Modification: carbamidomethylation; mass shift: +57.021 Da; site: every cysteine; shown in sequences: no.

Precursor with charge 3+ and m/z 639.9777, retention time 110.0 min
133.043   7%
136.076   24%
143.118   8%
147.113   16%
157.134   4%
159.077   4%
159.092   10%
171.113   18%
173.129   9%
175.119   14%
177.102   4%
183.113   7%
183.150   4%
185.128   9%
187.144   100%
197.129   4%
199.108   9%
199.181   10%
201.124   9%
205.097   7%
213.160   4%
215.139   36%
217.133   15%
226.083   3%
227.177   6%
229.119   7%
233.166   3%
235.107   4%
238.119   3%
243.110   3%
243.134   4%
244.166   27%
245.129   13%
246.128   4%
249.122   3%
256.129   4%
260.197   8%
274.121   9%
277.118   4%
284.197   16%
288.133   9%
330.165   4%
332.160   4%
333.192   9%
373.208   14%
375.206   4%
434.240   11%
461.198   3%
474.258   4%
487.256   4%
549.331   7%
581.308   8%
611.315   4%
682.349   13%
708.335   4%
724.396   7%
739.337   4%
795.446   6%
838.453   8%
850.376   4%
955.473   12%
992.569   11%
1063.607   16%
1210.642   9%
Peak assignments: y1 +K at 147.11 | y2 +W at 333.19 | y3 +T at 434.24 | y4 +F at 581.31 | y5 +T at 682.35 | y6 +L at 795.45 | y7 +C at 955.47 | b2 +FP at 245.13 | b7 at 850.38 | a2 at 217.13 | imm. C(cam) at 133.04 | imm. W at 159.09
Best hit: FPFSENQICLTFTWK
Probability: 0.99
Modified residues: only the fixed ones
Bonds covered: 9 of 14
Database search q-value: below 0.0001
Organism: Homo sapiens
Stretches of unproven order: F1-P2, F3-Q7

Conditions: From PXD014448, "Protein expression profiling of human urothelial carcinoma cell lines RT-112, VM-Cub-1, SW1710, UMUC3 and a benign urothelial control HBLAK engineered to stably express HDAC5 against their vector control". Source species: Homo sapiens. Recorded for this sample: strain: RT-112; material: cultured cells; genotype: empty vector control; health: urothelial carcinoma; medium: DMEM GlutaMAX with 10% fetal calf serum. Cleavage enzyme: trypsin. Fragmentation by HCD; spectra measured on Q Exactive.